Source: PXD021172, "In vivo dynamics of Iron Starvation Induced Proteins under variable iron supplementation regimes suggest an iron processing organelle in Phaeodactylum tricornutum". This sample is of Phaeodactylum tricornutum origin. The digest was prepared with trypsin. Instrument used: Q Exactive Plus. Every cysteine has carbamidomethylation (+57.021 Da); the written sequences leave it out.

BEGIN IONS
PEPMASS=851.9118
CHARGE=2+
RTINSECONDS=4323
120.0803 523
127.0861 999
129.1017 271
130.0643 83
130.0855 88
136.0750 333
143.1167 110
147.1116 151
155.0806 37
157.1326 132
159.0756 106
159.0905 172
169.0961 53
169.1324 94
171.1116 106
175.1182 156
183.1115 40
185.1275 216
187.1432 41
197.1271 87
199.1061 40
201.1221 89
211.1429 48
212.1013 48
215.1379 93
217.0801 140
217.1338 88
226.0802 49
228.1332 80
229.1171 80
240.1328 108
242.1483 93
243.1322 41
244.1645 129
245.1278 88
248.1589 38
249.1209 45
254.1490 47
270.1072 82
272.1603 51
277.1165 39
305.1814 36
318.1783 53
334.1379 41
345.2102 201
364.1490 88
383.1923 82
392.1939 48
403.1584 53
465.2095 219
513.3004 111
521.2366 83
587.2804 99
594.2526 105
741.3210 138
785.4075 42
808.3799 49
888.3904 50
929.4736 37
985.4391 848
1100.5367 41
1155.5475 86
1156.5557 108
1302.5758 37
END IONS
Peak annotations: {"y8": 985.44, "immonium F": 120.08, "y1-H2O": 129.10, "y4": 465.21, "b2": 185.13, "y1": 147.11, "y6": 741.32, "a2": 157.13, "a3": 244.16, "y10 isotope": 1156.56, "y5": 594.25, "b6-H2O": 587.28, "y2-NH3": 201.12, "SEF internal": 364.15, "y1-NH3": 130.09, "y10": 1155.55, "PFFE internal": 521.24, "b4-H2O": 383.19, "FGI internal": 318.18, "b3": 272.16, "y7": 888.39, "PFF internal": 392.19, "b3-H2O": 254.15, "EFG internal": 334.14, "y3": 305.18}
Call: LASEFGIPFFECSAK [near certain, 99%]
Modifications: only the fixed ones
Calculated mass: 1701.8072 Da
Precursor mass error: +1.1 ppm
Intensity explained: 47%
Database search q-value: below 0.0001
Source protein: Ras-related protein Rab-1 (PTTT1_LOCUS31485, A0A8J9SAD2)
Position in protein: 144-158
Taxon: Phaeodactylum tricornutum
Stretches of unproven order: L1-A2, E4-F5, G6-I7, S13-A14